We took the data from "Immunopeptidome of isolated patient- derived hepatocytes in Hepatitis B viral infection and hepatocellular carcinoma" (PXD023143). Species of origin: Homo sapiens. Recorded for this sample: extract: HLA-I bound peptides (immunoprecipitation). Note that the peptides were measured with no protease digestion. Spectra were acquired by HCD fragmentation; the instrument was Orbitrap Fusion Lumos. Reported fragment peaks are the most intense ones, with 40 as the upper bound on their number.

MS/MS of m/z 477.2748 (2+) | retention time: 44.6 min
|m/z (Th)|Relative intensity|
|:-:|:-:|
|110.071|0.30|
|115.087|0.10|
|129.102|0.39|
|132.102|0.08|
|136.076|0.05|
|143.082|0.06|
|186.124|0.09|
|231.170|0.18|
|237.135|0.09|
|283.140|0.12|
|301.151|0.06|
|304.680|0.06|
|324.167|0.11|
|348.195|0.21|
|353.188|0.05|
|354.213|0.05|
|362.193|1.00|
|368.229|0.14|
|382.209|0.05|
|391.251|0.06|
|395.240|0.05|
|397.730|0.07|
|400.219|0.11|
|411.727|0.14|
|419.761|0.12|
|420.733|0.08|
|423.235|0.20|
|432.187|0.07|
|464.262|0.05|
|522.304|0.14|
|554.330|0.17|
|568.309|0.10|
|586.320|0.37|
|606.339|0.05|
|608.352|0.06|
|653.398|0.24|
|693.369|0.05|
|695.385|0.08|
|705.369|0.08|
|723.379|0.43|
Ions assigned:
  132.10 y1
  231.17 y2
  368.23 y3
  554.33 y5
  653.40 y6
  391.25 y7^2+
  419.76 y8^2+
  301.15 b3
  400.22 b4
  586.32 b6
  723.38 b7
  362.19 b7^2+
  411.73 b8^2+
  283.14 b3-H2O
  382.21 b4-H2O
  568.31 b6-H2O
  705.37 b7-H2O
  353.19 b7-H2O^2+
  695.39 a7
  186.12 internal-GK
  237.14 internal-VH
  324.17 internal-SVH
  423.24 internal-VSVH
  110.07 imm. H
Possible sequences: {"DGKVSVHVI": "99%"}
Modified residues: none | Formula: C42H72N12O13 | Theoretical neutral mass: 952.5342 Da | Mass error: +0.9 ppm | Bond coverage: 7 of 8 | From protein: Fatty acid synthase (FASN, P49327) | Protein positions: 2469-2477 | Taxon: Homo sapiens